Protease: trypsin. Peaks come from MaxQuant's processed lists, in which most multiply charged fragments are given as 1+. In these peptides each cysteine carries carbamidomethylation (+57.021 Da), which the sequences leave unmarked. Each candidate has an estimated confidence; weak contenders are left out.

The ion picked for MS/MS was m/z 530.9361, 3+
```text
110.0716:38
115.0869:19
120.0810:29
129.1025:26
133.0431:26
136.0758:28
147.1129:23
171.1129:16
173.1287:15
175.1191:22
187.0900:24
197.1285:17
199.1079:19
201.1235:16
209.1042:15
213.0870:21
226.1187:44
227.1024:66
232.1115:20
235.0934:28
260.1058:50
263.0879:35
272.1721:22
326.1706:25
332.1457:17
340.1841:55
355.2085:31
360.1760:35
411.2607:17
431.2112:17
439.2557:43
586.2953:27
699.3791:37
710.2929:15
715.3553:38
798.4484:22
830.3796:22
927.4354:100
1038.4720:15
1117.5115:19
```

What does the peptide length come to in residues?
Number of residues: 14.

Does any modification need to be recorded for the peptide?
Modifications to report: none.

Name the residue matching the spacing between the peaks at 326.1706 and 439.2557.
Subtraction gives 113.0851, which matches the residue mass of leucine or isoleucine (L/I) (113.0841).

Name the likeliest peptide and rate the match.
VPELPQPDCSLHAK
Confidence: very high
Runners-up: none in contention

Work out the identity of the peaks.
y1 at 147.11; y3 at 355.21; y6 at 715.36; y7 at 830.38; y8 at 927.44; b2 at 197.13; b3 at 326.17; b4 at 439.26; y1-H2O at 129.10; y2-NH3 at 201.12; y9-NH3 at 1038.47; a4 at 411.26; int(PEL) at 340.18; int(PDCSLH) at 710.29; H immonium at 110.07; C(cam) immonium at 133.04

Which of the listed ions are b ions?
b2, b3 and b4.

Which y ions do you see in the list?
y1, y3, y6, y7 and y8.

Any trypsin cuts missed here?
No site was missed.

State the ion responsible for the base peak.
At m/z 927.4354: y8, corresponding to the last 8 residues (PDCSLHAK), charge 1+.